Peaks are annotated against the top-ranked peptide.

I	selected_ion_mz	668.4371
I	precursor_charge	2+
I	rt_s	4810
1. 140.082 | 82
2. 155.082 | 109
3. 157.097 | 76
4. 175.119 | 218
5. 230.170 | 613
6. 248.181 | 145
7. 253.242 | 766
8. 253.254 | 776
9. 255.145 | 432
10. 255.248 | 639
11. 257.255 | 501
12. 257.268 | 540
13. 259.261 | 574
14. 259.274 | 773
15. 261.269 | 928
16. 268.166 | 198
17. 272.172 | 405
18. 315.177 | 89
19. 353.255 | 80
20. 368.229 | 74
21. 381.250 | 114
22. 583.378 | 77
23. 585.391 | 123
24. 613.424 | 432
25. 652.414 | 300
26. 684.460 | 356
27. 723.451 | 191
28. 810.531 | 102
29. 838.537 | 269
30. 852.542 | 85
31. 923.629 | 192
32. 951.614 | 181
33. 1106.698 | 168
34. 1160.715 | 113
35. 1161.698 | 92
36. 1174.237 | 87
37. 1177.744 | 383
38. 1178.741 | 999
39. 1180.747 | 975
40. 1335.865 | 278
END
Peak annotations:
175.12  y1 +R
272.17  y2 +P
652.41  y6
723.45  y7 +A
157.10  b2 +VG
613.42  b4 +VK(tmt)
684.46  b5 +A
838.54  b7 +PG
951.61  b8 +I
255.15  y2-NH3
368.23  y3-NH3
923.63  a8
1335.87  precursor
268.17  internal PGI
381.25  internal PGII
583.38  internal K(tmt)APG
585.39  internal GVK(tmt)A
230.17  cleaved tag
Candidate sequences:
1. VGVK(tmt)APGIIPR	99%
Mass error: -0.3 ppm
Intensity explained: 33%
Organism: Mytilus galloprovincialis
Precursor neutral mass: 1334.860 Da

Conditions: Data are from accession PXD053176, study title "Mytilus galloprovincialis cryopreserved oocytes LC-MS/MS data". Taxonomy: Mytilus galloprovincialis. The sample: material: oocytes; multiplexed conditions: seawater control, DMSO 1.5 M, ethylene glycol 1.5 M, each cryoprotectant with flash freezing or monitored slow freezing; fraction: 7. Digestion protease: trypsin. Acquisition was done on LTQ Orbitrap Elite.